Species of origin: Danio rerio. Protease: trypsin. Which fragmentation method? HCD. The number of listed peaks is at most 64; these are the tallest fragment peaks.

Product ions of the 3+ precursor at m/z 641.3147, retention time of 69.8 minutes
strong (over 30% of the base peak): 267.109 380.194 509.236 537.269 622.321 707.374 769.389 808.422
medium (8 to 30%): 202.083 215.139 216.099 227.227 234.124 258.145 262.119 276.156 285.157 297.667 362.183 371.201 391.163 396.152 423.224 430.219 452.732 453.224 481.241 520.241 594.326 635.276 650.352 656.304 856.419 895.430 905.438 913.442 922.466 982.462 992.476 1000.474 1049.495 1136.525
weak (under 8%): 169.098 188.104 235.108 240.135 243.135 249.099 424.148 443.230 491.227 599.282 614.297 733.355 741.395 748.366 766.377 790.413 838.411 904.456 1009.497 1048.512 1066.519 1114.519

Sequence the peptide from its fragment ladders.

Precursor m/z 641.3147, charge 3+, neutral mass 1920.922 Da.

y-ion ladder, read starting at the C-terminus, from H2O plus a proton (19.018):
y2 276.156: +257.138 = a mass that would fit E + K, or R + T
y3 423.224: +147.068 = F
y4 537.269: +114.045 = N
y5 650.352: +113.083 = L/I
y6 707.374: +57.022 = G
y7 808.422: +101.048 = T
y8 922.466: +114.044 = N
y9 1009.497: +87.031 = S
y10 1066.519: +57.022 = G
What is left from the last y ion to MH+: 855.41 = unidentified residues

For the b series, read from the N-terminus and start from a proton (1.007):
b2 243.135: +242.128 = a mass that would fit E + L/I, or K + N
b3 380.194: +137.059 = H
b4 509.236: +129.042 = E
b5 622.321: +113.085 = L/I
b6 769.389: +147.068 = F
b7 856.419: +87.030 = S
b8 913.442: +57.023 = G
b9 1000.474: +87.032 = S
b10 1114.519: +114.045 = N

Together the steps give <242.128>HELFSGSNTGLNF<257.138>, with each open stretch written as its mass. L = Leu or Ile.

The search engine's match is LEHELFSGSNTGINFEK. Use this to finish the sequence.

242.128: LE, 242.127 by calculation
257.138: EK, 257.138 by calculation
The whole peptide comes to 1920.922 Da, against 1920.922 measured.

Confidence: 99%
Peak labels: {"276.16": "y2", "423.22": "y3", "537.27": "y4", "650.35": "y5", "707.37": "y6", "808.42": "y7", "922.47": "y8", "1009.50": "y9", "1066.52": "y10", "243.14": "b2", "380.19": "b3", "509.24": "b4", "622.32": "b5", "769.39": "b6", "856.42": "b7", "913.44": "b8", "1000.47": "b9", "1114.52": "b10", "258.15": "y2-H2O", "520.24": "y4-NH3", "790.41": "y7-H2O", "904.46": "y8-H2O", "905.44": "y8-NH3", "452.73": "y8-H2O^2", "453.22": "y8-NH3^2", "992.48": "y9-NH3", "1048.51": "y10-H2O", "1049.50": "y10-NH3", "1136.53": "y11-NH3", "362.18": "b3-H2O", "491.23": "b4-H2O", "838.41": "b7-H2O", "895.43": "b8-H2O", "982.46": "b9-H2O", "599.28": "b11-H2O^2", "215.14": "a2", "481.24": "a4", "594.33": "a5", "741.40": "a6", "188.10": "internal-NT-CO", "202.08": "internal-SN", "216.10": "internal-NT", "234.12": "internal-NF-CO", "235.11": "internal-FS", "249.10": "internal-EH-H2O", "262.12": "internal-NF", "267.11": "internal-EH", "285.16": "internal-GIN", "391.16": "internal-NFE", "396.15": "internal-EHE"}